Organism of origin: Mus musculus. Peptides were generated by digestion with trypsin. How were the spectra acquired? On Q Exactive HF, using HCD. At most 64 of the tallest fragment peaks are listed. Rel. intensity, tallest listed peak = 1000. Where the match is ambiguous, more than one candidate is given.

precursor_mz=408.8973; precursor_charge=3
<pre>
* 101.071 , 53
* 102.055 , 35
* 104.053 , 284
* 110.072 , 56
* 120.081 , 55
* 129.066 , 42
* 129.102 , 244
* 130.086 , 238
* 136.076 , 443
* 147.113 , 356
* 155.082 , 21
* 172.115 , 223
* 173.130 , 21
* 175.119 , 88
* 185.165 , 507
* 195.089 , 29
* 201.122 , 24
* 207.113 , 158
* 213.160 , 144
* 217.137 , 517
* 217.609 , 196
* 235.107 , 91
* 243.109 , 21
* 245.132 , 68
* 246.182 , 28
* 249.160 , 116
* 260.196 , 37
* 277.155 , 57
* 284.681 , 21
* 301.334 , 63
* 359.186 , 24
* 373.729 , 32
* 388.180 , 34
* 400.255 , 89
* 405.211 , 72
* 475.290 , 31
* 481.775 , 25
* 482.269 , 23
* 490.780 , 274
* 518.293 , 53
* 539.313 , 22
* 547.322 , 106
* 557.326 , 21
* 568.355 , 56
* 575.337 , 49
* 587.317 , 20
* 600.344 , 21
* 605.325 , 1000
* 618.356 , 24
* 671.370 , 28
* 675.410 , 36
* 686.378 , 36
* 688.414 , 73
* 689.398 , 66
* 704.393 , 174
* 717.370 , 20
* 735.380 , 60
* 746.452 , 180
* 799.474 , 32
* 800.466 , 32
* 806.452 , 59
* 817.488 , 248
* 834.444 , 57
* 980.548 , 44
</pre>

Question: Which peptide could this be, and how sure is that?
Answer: MLYAATRATVK
Match confidence: 99%

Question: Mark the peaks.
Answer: immonium M = 104.053 | y1-H2O = 129.102 | y1-NH3 = 130.086 | immonium Y = 136.076 | y1 = 147.113 | y4-NH3^2 = 201.122 | internal YA-CO = 207.113 | a2 = 217.137 | internal YA = 235.107 | b2 = 245.132 | y2 = 246.182 | internal LY-CO = 249.160 | internal LY = 277.155 | y7^2 = 373.729 | y4-H2O = 400.255 | y9-H2O^2 = 481.775 | y9-NH3^2 = 482.269 | y9^2 = 490.780 | y10^2 = 547.322 | y6 = 675.410 | y7 = 746.452 | y8-H2O = 799.474 | y8-NH3 = 800.466 | y8 = 817.488 | y9 = 980.548